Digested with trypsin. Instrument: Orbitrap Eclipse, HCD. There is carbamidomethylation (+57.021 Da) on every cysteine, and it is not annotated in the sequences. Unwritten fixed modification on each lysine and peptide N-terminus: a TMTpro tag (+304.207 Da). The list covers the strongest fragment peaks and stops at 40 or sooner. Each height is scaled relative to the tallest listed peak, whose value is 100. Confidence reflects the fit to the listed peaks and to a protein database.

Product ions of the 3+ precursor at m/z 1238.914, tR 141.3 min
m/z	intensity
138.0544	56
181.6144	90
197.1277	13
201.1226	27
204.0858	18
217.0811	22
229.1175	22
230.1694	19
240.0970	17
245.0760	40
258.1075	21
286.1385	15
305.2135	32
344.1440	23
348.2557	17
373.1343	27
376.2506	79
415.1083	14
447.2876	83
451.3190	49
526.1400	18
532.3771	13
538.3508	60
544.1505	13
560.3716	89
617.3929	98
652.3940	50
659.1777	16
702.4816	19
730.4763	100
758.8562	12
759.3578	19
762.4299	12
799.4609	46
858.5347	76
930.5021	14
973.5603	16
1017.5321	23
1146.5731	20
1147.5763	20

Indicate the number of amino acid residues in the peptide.
Residue count: 28.

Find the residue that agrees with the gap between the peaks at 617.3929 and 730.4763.
Measured gap 113.0834 versus residue mass 113.0841: a match to leucine or isoleucine (L/I).

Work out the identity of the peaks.
451.3190 y1, 538.3508 y2, 652.3940 y3, 799.4609 y4, 930.5021 y5, 1017.5321 y6, 1146.5731 y7, 376.2506 b1, 447.2876 b2, 560.3716 b3, 617.3929 b4, 730.4763 b5, 858.5347 b6, 973.5603 b7, 348.2557 a1, 532.3771 a3, 702.4816 a5, 201.1226 int DI-CO, 217.0811 int ES, 229.1175 int DI, 240.0970 int EQ-H2O, 245.0760 int DE, 258.1075 int EQ, 286.1385 int AVD, 344.1440 int DID, 373.1343 int DEQ, 305.2135 cleaved tag, 1147.5763 y7 iso1

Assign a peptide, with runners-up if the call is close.
AALGLQDS(ph)DDEDAAVDIDEQIESMFNSK
How sure: high
Other candidates: n/a

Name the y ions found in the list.
y1, y2, y3, y4, y5, y6 and y7.

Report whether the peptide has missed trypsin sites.
None present.

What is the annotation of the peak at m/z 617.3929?
m/z 617.3929 is due to b4, that is, the first 4 residues (AALG), charge 1+.